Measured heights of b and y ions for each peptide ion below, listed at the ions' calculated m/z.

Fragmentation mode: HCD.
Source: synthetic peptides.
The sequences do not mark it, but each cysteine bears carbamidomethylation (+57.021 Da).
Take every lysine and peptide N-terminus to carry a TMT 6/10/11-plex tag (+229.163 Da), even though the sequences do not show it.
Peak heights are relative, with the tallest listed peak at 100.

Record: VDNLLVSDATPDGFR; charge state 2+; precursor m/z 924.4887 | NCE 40
175.119 (27%) y1+
322.187 (3%) y2+
329.239 (15%) b1+
379.209 (100%) y3+
444.266 (36%) b2+
494.236 (1%) y4+
558.308 (27%) b3+
591.289 (7%) y5+
671.393 (23%) b4+
692.336 (1%) y6+
763.373 (18%) y7+
784.477 (15%) b5+
883.545 (4%) b6+
965.432 (2%) y9+
1064.501 (2%) y10+
1085.604 (4%) b8+
1177.585 (1%) y11+
1404.712 (1%) y13+

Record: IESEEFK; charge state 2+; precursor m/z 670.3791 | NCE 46
343.254 (69%) b1+
376.276 (84%) y1+
472.297 (100%) b2+
523.344 (65%) y2+
559.329 (34%) b3+
652.387 (27%) y3+
688.371 (57%) b4+
781.429 (8%) y4+
817.414 (43%) b5+
868.461 (11%) y5+
997.504 (8%) y6+

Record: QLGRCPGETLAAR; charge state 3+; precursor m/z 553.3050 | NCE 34
175.119 (85%) y1+
246.156 (5%) y2+
317.193 (13%) y3+
342.721 (72%) b4++
358.229 (35%) b1+
407.725 (33%) y8++
422.737 (36%) b5++
430.277 (13%) y4+
471.263 (2%) b6++
471.313 (20%) b2+
487.740 (12%) y9++
499.774 (8%) b7++
528.334 (14%) b3+
531.325 (56%) y5+
564.295 (49%) b8++
594.301 (14%) y11++
614.819 (57%) b9++
650.843 (29%) y12++
660.367 (13%) y6+
671.361 (62%) b10++
684.435 (4%) b4+
706.880 (100%) b11++
717.389 (25%) y7+
742.398 (52%) b12++
814.442 (70%) y8+
974.472 (18%) y9+

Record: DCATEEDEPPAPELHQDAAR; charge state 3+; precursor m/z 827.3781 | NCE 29
175.119 (5%) y1+
246.156 (2%) y2+
317.193 (15%) y3+
345.197 (5%) b1+
349.172 (5%) y6++
405.714 (4%) y7++
432.220 (4%) y4+
470.236 (1%) y8++
505.228 (5%) b2+
518.762 (35%) y9++
554.281 (5%) y10++
560.279 (10%) y5+
576.265 (15%) b3+
602.807 (11%) y11++
651.333 (100%) y12++
677.313 (20%) b4+
697.338 (15%) y6+
806.355 (26%) b5+
810.422 (12%) y7+
935.398 (17%) b6+
939.464 (5%) y8+
1036.517 (67%) y9+
1050.425 (59%) b7+
1082.471 (1%) b17++
1107.554 (15%) y10+
1153.508 (2%) b19++
1179.467 (92%) b8+
1204.607 (56%) y11+
1276.520 (2%) b9+
1301.660 (21%) y12+
1444.610 (6%) b11+

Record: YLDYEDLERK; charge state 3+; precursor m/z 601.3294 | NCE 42
266.692 (26%) y2++
331.213 (4%) y3++
376.276 (49%) y1+
387.755 (84%) y4++
393.234 (48%) b1+
445.269 (20%) y5++
506.318 (21%) b2+
509.790 (1%) y6++
532.377 (4%) y2+
591.322 (40%) y7++
621.345 (100%) b3+
648.835 (4%) y8++
661.419 (2%) y3+
705.377 (8%) y9++
713.856 (2%) b9++
774.503 (5%) y4+
784.408 (20%) b4+
889.530 (2%) y5+
913.450 (8%) b5+
1018.573 (2%) y6+
1028.477 (31%) b6+
1141.562 (3%) b7+
1181.636 (3%) y7+
1270.604 (3%) b8+
1296.663 (2%) y8+
1409.747 (2%) y9+

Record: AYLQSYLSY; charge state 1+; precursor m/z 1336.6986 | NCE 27
301.207 (9%) b1+
464.271 (19%) b2+
577.355 (33%) b3+
705.413 (53%) b4+
760.351 (2%) y6+
792.445 (44%) b5+
955.509 (76%) b6+
1036.499 (2%) y8+
1068.593 (100%) b7+
1155.625 (60%) b8+

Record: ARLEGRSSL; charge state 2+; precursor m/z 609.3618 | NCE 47
132.102 (42%) y1+
219.134 (73%) y2+
301.207 (53%) b1+
350.221 (36%) b4++
456.782 (45%) b6++
457.308 (44%) b2+
462.267 (19%) y4+
500.298 (39%) b7++
519.289 (100%) y5+
543.815 (72%) b8++
648.331 (59%) y6+
699.435 (41%) b4+
756.457 (67%) b5+
761.415 (34%) y7+

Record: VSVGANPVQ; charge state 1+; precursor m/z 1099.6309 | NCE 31
147.076 (4%) y1+
246.145 (2%) y2+
329.239 (18%) b1+
343.198 (13%) y3+
416.271 (22%) b2+
457.241 (4%) y4+
515.339 (22%) b3+
572.361 (27%) b4+
643.398 (40%) b5+
684.367 (1%) y7+
757.441 (100%) b6+
771.400 (3%) y8+
854.493 (14%) b7+
953.562 (22%) b8+

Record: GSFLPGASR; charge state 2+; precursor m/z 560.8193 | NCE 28
175.119 (45%) y1+
262.151 (4%) y2+
287.192 (11%) b1+
333.188 (3%) y3+
374.224 (15%) b2+
390.210 (3%) y4+
487.262 (35%) y5+
521.292 (64%) b3+
600.346 (9%) y6+
634.376 (100%) b4+
731.429 (2%) b5+
747.415 (10%) y7+
788.450 (24%) b6+
834.447 (11%) y8+
859.488 (18%) b7+
946.520 (17%) b8+

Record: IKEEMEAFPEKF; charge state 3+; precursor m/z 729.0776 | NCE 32
343.254 (4%) b1+
350.760 (3%) b2++
375.223 (28%) y4++
415.281 (11%) b3++
448.758 (7%) y5++
479.802 (26%) b4++
523.344 (16%) y2+
545.323 (15%) b5++
609.844 (64%) b6++
645.362 (100%) b7++
652.387 (8%) y3+
718.897 (85%) b8++
749.440 (90%) y4+
767.423 (2%) b9++
831.944 (5%) b10++
896.508 (15%) y5+
921.989 (6%) y11++
958.597 (2%) b4+
967.545 (10%) y6+
1089.638 (1%) b5+
1096.588 (4%) y7+
1218.680 (4%) b6+
1227.628 (4%) y8+
1289.718 (7%) b7+
1356.671 (1%) y9+
1436.786 (8%) b8+

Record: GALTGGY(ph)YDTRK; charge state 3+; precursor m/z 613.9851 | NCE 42
266.692 (4%) y2++
287.192 (13%) b1+
317.216 (100%) y3++
358.229 (28%) b2+
374.729 (1%) y4++
376.276 (32%) y1+
471.313 (20%) b3+
572.361 (11%) b4+
629.382 (6%) b5+
633.424 (7%) y3+
634.797 (2%) y8++
685.321 (2%) y9++
686.403 (17%) b6+
732.840 (1%) b11++
741.863 (5%) y10++
777.382 (1%) y11++
929.433 (3%) b7+
1207.523 (5%) b9+
1268.587 (1%) y8+